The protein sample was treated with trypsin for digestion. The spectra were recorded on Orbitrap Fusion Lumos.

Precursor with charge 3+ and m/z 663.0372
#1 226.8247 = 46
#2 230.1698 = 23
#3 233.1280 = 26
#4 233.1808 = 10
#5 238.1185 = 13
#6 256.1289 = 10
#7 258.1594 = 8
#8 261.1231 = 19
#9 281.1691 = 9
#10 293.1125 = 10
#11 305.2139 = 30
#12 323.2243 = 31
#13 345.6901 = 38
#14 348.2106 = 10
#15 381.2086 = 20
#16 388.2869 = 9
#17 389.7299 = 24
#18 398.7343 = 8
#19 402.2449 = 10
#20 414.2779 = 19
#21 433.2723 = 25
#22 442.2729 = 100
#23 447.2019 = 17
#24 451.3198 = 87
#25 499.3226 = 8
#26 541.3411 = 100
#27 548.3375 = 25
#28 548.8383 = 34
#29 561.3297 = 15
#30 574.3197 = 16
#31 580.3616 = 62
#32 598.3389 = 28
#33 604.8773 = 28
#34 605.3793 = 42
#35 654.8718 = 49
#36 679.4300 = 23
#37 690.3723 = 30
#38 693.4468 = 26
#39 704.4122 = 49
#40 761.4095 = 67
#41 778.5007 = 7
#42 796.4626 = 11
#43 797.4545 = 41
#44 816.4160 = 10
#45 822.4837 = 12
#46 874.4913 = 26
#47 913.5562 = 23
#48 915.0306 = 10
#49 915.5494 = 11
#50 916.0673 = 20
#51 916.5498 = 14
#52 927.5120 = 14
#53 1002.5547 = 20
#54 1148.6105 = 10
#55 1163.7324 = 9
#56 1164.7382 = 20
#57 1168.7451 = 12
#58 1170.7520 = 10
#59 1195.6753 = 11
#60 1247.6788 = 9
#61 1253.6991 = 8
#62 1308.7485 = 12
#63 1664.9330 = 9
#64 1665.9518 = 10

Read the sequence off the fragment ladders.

The precursor sits at m/z 663.0372 with charge 3+, so the neutral mass is 1986.090 Da.

y ladder as read from the C-terminus, with water plus a proton (19.018) as the base:
y1 451.3198: +432.3020 = K(+304.21)
y2 580.3616: +129.0418 = E
y3 693.4468: +113.0852 = L/I
y4 822.4837: +129.0369 = E
MH+ minus the last y ion: 1164.61 = residues left unassigned

The b series goes from the N-terminus, and its starting value is a proton (1.007):
b1 433.2723: +432.2650 = Q with the terminal +304.21
b2 561.3297: +128.0574 = Q
b3 690.3723: +129.0426 = tentatively E
b4 761.4095: +71.0372 = A
b5 874.4913: +113.0818 = L/I
b6 1002.5547: +128.0634 = Q

Across the two ladders, b 1002.5547 to the complement of y 822.4837: 163.07 = Y

Together the steps give (tmtpro)-QQ[129.0426 Da]ALQYELEK(tmtpro), with each open stretch written as its mass. Each L may be isoleucine.

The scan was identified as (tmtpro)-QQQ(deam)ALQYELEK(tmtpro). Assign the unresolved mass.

Gap 129.0426 -> Q(deam) (129.043)
The peptide's calculated mass is 1986.092 Da.

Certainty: confident
Peaks accounted for:
  305.2139 whole tag
  433.2723 b1
  451.3198 y1
  561.3297 b2
  580.3616 y2
  690.3723 b3
  693.4468 y3
  761.4095 b4
  822.4837 y4
  874.4913 b5
  1002.5547 b6